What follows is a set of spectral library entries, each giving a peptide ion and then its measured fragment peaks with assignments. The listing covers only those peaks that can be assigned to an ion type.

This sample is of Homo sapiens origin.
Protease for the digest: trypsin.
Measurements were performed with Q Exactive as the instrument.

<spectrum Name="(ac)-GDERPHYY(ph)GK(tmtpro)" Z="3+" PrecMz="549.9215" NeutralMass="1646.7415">
<mz_values>367.6636 379.1046 407.0990 435.5526 449.1941 451.3187 457.7196 472.2124 478.5665 500.2088 508.3394 516.9080 520.2613 526.2490 543.9221 544.2457 570.7092 597.2615 644.3124 706.3253 734.3199 751.3690 774.8604 869.3876 897.3815 914.4324</mz_values>
<intensity_values>28 9 8 5 13 44 56 3 32 26 56 5 14 13 9 5 24 8 6 22 100 51 6 6 12 16</intensity_values>
<ann>"b6++" "int(YY(ph)-CO)" "int(YY(ph))" "y7+++" "b7++" "y1" "y4++" "a4" "y8+++" "b4" "y2" "y9+++" "int(ERPH)" "y5++" "precursor-H2O+++" "precursor-NH3+++" "b8++" "b5" "y7-NH3++" "a6" "b6" "y3" "y9++" "a7" "b7" "y4"</ann>
</spectrum>
ID confidence: secure, 99%

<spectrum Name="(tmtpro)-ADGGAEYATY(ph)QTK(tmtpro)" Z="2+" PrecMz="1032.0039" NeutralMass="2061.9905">
<mz_values>376.2508 451.3189 491.2775 548.2997 552.3676 605.3200 648.3625 676.3571 680.4249 805.3995 923.4542 968.4621 983.0121 1022.9948 1095.5383 1122.5377 1140.5448 1258.6007 1383.5751 1387.6414 1511.6359 1572.7231 1594.6711 1687.7487</mz_values>
<intensity_values>13 21 44 5 18 6 4 13 13 30 16 40 100 90 35 6 15 28 14 9 20 100 15 23</intensity_values>
<ann>"b1" "y1" "b2" "b3" "y2" "b4" "a5" "b5" "y3" "b6" "y4" "b7" "precursor-H3PO4++" "precursor-H2O++" "y6" "b9-H2O" "b9" "y7" "b10" "y8" "b11" "y11" "b12-H2O" "y12"</ann>
</spectrum>
ID confidence: secure, 99%

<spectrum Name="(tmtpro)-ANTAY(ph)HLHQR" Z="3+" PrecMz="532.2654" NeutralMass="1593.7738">
<mz_values>303.1763 376.2501 423.2083 440.2348 467.2065 490.2931 499.6050 502.7245 521.7360 526.5905 553.2496 553.3185 573.3300 578.2776 591.3400 610.2692 634.3812 644.3672 646.8071 662.3768 690.3770 710.8339 887.3945 905.4056 933.4056 1004.4428</mz_values>
<intensity_values>31 20 8 100 26 45 41 9 83 65 11 92 15 32 60 16 9 11 24 88 85 37 17 86 90 40</intensity_values>
<ann>"y2" "b1" "y3-NH3" "y3" "y6++" "b2" "precursor-H3PO4+++" "y7++" "b6++" "precursor-NH3+++" "y8++" "y4" "b3-H2O" "b7++" "b3" "y9++" "a4" "b4-H2O" "b8++" "b4" "y5" "b9++" "b5-H2O" "b5" "y6" "y7"</ann>
</spectrum>
ID confidence: secure, 99%